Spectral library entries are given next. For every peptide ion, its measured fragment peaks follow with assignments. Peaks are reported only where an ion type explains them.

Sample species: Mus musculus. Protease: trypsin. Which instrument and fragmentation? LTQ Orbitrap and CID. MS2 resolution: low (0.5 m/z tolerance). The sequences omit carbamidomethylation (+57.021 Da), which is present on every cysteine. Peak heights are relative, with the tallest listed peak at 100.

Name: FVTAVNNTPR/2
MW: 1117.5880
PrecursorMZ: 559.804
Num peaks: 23
219.16 6 a2
247.20 9 b2
272.30 9 y2
348.30 6 b3
373.33 5 y3
419.39 5 b4
436.98 34 y8(2+)
487.39 7 y4
490.36 4 a5
518.36 11 b5
519.36 5 b5+i
550.63 100 precursor-18(2+)
601.39 22 y5
602.44 6 y5+i
700.44 18 y6
701.43 8 y6+i
746.41 3 b7
771.55 13 y7
772.50 6 y7+i
830.50 7 b8-17
847.53 6 b8
872.54 32 y8
873.58 18 y8+i
Match probability: 0.99

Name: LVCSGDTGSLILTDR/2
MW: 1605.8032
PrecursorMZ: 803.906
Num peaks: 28
391.26 13 y3
504.29 41 y4
505.38 5 y4+i
617.41 27 y5
632.38 5 b6
697.98 100 y13(2+)
730.53 10 y6
733.41 10 b7
790.45 5 b8
817.61 15 y7
874.61 28 y8
875.71 9 y8+i
877.48 6 b9
972.56 6 b10-18
975.66 17 y9
976.67 7 y9+i
990.52 6 b10
1085.67 11 b11-18
1090.59 12 y10
1103.66 26 b11
1104.75 6 b11+i
1147.69 18 y11
1148.69 7 y11+i
1198.62 11 b12-18
1234.53 77 y12
1235.54 23 y12+i
1299.65 6 b13-18
1394.71 6 y13
Match probability: 0.99

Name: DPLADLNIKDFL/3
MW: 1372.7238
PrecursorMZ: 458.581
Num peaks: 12
375.32 14 y6(2+)
397.43 9 b4
427.04 100 b8(2+)
522.41 51 y4
523.37 10 y4+i
581.43 13 y10(2+)
625.63 12 b6
635.54 17 y5
636.52 7 y5+i
739.41 43 b7
852.82 51 b8
1095.84 38 b10
Match probability: 0.99